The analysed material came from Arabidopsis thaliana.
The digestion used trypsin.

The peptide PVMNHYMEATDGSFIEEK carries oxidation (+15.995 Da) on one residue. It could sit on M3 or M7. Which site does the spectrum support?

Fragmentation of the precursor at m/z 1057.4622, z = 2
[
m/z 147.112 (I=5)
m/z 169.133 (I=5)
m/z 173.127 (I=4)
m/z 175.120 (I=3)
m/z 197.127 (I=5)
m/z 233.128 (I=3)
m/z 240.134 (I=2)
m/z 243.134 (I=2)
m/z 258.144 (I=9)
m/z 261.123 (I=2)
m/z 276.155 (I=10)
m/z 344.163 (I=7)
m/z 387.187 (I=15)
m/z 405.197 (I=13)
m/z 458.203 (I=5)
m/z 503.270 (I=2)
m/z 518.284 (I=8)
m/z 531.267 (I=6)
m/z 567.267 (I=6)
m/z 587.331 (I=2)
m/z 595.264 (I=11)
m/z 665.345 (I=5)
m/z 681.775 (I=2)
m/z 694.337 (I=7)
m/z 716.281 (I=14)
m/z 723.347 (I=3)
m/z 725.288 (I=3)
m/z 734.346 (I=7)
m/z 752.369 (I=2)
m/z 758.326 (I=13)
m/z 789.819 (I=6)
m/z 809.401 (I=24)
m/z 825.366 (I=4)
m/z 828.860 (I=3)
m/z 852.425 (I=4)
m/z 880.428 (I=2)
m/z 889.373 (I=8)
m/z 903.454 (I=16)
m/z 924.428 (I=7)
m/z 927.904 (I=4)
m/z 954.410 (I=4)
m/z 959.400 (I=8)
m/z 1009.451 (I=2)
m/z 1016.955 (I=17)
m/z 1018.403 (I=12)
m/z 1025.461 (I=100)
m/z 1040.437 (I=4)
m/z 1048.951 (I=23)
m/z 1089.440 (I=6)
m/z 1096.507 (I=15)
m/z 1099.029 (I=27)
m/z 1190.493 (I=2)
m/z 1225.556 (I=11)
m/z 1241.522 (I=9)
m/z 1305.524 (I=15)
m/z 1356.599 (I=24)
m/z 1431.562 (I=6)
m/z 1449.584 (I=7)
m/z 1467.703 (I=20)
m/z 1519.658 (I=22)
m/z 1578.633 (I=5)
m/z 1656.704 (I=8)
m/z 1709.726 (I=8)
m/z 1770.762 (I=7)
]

The assignment to M3 agrees with b6 at 758.326, y12 at 1356.599 and y13 at 1519.658, while the assignment to M7 does not. Assigned site M3: PVM(+15.99)NHYMEATDGSFIEEK.

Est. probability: 99%
Assignments:
y9: 1025.461
y12: 1356.599
y7: 809.401
precursor-NH3 2+: 1048.951
y13: 1519.658
y10: 1096.507
b11: 1305.524
y3-H2O: 387.187
b13-H2O 2+: 716.281
b6: 758.326
y3: 405.197
b8: 1018.403
b5: 595.264
y11: 1225.556
y2: 276.155
y2-H2O: 258.144
b11-CH4SO: 1241.522
y14: 1656.704
y16 2+: 959.400
b15: 1709.726
y4: 518.284
b7: 889.373
y15: 1770.762
y8: 924.428
b13: 1449.584
b3: 344.163
b5-CH4SO: 531.267
b13-H2O: 1431.562
a5: 567.267
b9: 1089.440
b14-H2O 2+: 789.819
y5: 665.345
b4: 458.203
b2: 197.127
b14-H2O: 1578.633
y1: 147.112
a2: 169.133
b8-CH4SO: 954.410
b7-CH4SO: 825.366
y14 2+: 828.860
b13 2+: 725.288
b12 2+: 681.775
b10: 1190.493
int(IE): 243.134
y6: 752.369